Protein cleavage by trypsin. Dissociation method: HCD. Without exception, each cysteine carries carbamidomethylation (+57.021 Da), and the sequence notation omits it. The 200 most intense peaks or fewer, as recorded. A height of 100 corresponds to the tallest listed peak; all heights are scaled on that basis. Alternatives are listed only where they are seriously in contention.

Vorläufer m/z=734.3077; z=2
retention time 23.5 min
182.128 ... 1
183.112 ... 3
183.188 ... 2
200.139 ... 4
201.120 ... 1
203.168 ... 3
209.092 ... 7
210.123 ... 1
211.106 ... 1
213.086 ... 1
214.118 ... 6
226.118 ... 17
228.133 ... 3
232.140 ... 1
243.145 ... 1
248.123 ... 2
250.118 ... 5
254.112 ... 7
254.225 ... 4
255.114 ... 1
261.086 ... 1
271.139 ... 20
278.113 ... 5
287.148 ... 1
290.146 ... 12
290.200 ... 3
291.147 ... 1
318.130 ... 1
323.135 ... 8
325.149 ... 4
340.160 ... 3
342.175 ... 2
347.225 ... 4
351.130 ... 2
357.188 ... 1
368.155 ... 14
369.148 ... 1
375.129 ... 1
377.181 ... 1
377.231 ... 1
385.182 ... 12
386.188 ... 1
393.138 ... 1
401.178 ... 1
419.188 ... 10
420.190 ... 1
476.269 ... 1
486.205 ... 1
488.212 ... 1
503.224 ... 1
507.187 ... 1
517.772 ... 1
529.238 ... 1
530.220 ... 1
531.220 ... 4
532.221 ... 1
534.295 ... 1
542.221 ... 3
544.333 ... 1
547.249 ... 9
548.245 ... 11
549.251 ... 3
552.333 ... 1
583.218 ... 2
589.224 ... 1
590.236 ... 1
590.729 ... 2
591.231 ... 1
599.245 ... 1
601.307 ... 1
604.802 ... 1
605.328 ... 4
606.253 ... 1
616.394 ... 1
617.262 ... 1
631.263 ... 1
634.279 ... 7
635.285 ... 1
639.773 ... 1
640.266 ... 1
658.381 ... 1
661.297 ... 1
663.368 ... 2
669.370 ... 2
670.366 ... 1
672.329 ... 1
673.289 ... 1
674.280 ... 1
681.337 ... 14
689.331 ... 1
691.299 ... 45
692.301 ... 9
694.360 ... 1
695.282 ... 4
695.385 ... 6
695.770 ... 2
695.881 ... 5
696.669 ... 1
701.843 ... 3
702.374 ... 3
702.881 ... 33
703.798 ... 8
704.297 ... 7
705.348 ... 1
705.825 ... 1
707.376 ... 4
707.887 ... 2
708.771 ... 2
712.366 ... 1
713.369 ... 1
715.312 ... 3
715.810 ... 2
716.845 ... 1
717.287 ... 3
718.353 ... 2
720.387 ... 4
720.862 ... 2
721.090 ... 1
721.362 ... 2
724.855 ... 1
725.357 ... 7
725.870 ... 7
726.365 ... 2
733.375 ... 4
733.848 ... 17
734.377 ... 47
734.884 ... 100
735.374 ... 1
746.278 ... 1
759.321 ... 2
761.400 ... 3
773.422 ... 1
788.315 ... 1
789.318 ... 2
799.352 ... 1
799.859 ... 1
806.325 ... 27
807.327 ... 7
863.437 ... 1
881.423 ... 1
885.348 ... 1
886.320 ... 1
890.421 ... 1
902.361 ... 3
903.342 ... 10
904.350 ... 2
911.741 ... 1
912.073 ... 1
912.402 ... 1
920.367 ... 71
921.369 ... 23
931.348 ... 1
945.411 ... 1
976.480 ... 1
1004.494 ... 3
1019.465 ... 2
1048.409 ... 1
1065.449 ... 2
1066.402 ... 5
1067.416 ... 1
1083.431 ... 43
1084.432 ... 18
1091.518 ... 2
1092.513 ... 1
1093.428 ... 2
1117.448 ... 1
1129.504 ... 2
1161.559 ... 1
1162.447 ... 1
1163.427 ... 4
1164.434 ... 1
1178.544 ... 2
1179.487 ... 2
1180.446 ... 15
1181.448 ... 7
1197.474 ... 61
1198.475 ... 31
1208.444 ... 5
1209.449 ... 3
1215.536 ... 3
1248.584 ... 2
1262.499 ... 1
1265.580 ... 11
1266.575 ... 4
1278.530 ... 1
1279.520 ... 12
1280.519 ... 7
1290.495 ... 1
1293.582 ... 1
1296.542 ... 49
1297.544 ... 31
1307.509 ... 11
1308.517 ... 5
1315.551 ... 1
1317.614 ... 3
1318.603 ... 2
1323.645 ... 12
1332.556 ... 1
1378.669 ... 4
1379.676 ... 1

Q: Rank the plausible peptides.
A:
  [Carbamyl]-QVNYNDGSQEDR (confidence 99%)

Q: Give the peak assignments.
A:
ion	m/z
int(VN)	214.12
a2	243.15
int(NY-CO)	250.12
b2-NH3	254.11
b2-NH3 isotope	255.11
b2	271.14
int(NY)	278.11
y2	290.15
y2 isotope	291.15
a3	357.19
b3-NH3	368.16
int(VNY)	377.18
b3	385.18
b3 isotope	386.19
int(YND)	393.14
y3-H2O	401.18
y3	419.19
y3 isotope	420.19
y4-H2O	529.24
y4-NH3	530.22
b4-NH3	531.22
b4-NH3 isotope	532.22
y9++	542.22
y4	547.25
b4	548.25
b4 isotope	549.25
y10-H2O++	590.24
y10-NH3++	590.73
y10-NH3++ isotope	591.23
y10++	599.25
y5	634.28
y5 isotope	635.29
y11-H2O++	639.77
y11-NH3++	640.27
y6-H2O	673.29
y6	691.30
y6 isotope	692.30
y7-H2O	788.32
y7	806.33
y7 isotope	807.33
y8-H2O	902.36
y8	920.37
y8 isotope	921.37
y9-NH3	1066.40
y9	1083.43
y9 isotope	1084.43
y10-NH3	1180.45
y10-NH3 isotope	1181.45
y10	1197.47
y10 isotope	1198.48
y11-H2O	1278.53
y11-NH3	1279.52
y11-NH3 isotope	1280.52
y11	1296.54
y11 isotope	1297.54

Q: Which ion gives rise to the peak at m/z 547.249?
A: It is y4 at m/z 547.249: the last 4 residues (QEDR), charge 1+.